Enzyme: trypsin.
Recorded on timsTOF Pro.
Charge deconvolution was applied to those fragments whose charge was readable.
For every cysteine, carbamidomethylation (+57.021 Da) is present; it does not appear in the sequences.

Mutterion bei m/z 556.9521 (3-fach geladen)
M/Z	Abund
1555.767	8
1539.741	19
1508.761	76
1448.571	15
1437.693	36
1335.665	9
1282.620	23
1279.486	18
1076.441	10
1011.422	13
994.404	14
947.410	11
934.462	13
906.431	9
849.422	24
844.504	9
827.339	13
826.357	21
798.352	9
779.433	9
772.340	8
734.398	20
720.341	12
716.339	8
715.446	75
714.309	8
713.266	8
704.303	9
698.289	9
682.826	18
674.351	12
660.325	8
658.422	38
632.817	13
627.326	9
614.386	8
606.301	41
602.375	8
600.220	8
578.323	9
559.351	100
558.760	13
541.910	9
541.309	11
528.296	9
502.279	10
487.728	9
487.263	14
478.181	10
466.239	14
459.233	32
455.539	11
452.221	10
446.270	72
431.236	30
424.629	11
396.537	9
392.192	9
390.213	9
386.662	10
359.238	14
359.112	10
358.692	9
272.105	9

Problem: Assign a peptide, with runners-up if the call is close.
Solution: LNSHMDQQGVISAIR, probability 0.99

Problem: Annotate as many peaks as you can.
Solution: y5 at 559.351 | y7 at 715.446 | y4 at 446.270 | y6 at 658.422 | b7 at 826.357 | b13-17^2 at 682.826 | b9-17 at 994.404 | y3 at 359.238 | b9 at 1011.422 | b4 at 452.221 | b6 at 698.289 | a7 at 798.352 | y14 at 1555.767

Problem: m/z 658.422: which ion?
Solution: The peak at m/z 658.422 is y6: the last 6 residues (VISAIR), charge 1+.